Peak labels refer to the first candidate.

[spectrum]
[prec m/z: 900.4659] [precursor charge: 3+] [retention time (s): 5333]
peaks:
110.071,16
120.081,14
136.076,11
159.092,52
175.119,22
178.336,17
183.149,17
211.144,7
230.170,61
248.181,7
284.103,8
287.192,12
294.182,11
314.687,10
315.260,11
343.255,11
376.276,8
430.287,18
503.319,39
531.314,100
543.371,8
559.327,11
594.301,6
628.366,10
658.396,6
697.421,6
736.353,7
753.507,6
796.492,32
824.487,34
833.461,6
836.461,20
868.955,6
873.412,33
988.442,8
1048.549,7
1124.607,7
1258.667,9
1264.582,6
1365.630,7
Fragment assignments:
531.31  b3+
230.17  cleaved tag
159.09  imm(W)
503.32  a3+
824.49  b6+
873.41  y6+
796.49  a6+
175.12  y1+
183.15  internal-PI-CO
110.07  imm(H)
120.08  imm(F)
287.19  b1+
136.08  imm(Y)
294.18  internal-PPV
628.37  b4+
988.44  y7+
211.14  internal-PI
736.35  y5+
1124.61  b8+
1365.63  y10+
1264.58  y9+
594.30  internal-PPVWN
What it could be:
1) [TMT6plex]-GPFPPVWNPITYLDHNNFWR	firm
Modified residues: a TMT 6/10/11-plex tag on the N-terminus
Monoisotopic mass: 2698.3648 Da
Error: +4.1 ppm
Matched intensity: 74%
Cleavages seen: 11 of 19
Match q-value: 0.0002
From protein: Amine oxidase [flavin-containing] B (MAOB, P27338)
Location: 101-120
Taxon: Homo sapiens
Observed mass: 2698.376 Da

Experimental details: Organism: Homo sapiens. Conditions of this sample: material: lower extremity artery. The protease here was trypsin. Data were collected with HCD fragmentation on TripleTOF 5600.